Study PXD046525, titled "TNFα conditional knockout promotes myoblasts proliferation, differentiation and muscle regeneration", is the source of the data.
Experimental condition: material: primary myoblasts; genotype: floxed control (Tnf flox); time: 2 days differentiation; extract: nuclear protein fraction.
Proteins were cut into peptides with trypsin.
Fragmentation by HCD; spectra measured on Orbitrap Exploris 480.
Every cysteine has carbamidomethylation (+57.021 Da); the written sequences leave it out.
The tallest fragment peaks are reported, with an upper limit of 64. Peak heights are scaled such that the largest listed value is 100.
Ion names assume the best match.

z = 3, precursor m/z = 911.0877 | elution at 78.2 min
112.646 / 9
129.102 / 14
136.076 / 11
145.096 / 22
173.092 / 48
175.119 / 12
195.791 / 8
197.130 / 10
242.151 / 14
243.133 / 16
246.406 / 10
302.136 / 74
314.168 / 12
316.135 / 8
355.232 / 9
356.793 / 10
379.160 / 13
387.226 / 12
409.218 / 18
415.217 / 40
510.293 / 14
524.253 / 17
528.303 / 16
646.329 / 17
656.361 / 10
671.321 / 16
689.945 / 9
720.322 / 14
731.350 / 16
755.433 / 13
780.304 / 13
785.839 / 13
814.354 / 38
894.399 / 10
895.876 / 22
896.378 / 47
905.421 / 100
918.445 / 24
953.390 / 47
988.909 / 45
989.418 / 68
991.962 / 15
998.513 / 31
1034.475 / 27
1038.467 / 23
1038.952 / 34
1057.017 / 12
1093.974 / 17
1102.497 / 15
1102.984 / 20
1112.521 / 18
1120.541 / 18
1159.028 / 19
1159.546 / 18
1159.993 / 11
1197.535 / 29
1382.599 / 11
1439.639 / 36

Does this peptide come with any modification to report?
Yes. On the peptide: deamidation on N9.

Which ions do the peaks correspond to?
* 175.12 = y1
* 409.22 = y3
* 524.25 = y4
* 671.32 = y5
* 905.42 = y7
* 1034.48 = y8
* 1197.54 = y9
* 1382.60 = y11
* 1439.64 = y12
* 720.32 = y12++
* 785.84 = y13++
* 814.35 = y14++
* 895.88 = y15++
* 953.39 = y16++
* 988.91 = y17++
* 1038.47 = y18++
* 1102.50 = y19++
* 1159.03 = y20++
* 173.09 = b2
* 302.14 = b3
* 415.22 = b4
* 528.30 = b5
* 656.36 = b6
* 755.43 = b7
* 1093.97 = y19-NH3++
* 510.29 = b5-H2O
* 145.10 = a2
* 387.23 = a4
* 242.15 = int(LQ)
* 243.13 = int(EL)
* 355.23 = int(LLQ)
* 136.08 = immonium Y
* 896.38 = y15++ 13C
* 989.42 = y17++ 13C

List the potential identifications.
TAELLQVAN[Deamidated]YGMGGQYEPHFDFSR [95%]

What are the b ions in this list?
b2, b3, b4, b5, b6 and b7.

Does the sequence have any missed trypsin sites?
No missed cleavages.

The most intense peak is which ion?
The m/z 905.421 peak is y7, meaning the last 7 residues (PHFDFSR), charge 1+.